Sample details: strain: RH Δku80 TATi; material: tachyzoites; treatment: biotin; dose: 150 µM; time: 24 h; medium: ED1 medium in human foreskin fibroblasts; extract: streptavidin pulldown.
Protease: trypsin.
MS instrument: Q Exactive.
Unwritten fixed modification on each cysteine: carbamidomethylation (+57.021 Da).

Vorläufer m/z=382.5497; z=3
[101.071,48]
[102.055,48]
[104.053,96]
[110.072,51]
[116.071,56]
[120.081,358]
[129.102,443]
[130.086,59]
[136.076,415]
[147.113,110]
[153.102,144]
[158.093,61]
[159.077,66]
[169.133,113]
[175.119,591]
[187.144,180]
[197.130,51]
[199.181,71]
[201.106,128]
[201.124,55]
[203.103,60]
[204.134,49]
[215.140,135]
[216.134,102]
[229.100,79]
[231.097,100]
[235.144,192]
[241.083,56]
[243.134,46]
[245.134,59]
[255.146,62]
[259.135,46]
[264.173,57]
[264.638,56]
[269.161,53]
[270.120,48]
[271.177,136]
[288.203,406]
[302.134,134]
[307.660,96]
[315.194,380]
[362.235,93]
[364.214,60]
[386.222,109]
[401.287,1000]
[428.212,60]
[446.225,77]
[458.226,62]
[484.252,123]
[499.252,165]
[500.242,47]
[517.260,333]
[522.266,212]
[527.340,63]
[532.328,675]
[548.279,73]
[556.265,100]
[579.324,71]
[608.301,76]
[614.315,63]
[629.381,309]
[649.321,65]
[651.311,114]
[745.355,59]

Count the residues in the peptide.
Number of residues: 10.

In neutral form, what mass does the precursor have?
1144.627 Da, calculated as (m/z − 1.00728) × 3.

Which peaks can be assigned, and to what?
175.119 = y1, 288.203 = y2, 401.287 = y3, 532.328 = y4, 629.381 = y5, 315.194 = y5(2+), 216.134 = b2, 446.225 = b4, 517.260 = b5, 259.135 = b5(2+), 614.315 = b6, 307.660 = b6(2+), 745.355 = b7, 158.093 = y1-NH3, 271.177 = y2-NH3, 428.212 = b4-H2O, 499.252 = b5-H2O, 201.106 = internal PM-CO, 203.103 = internal TE-CO, 229.100 = internal PM, 231.097 = internal TE, 245.134 = internal MI, 302.134 = internal TEA, 102.055 = imm. E, 104.053 = imm. M

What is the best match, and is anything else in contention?
SKTEAPMILR
Match probability: 0.95

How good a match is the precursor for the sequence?
The calculated m/z comes out at 382.5498, for an error of -0.1 ppm.

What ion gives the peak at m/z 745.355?
That peak, m/z 745.355, is b7: the first 7 residues (SKTEAPM), charge 1+.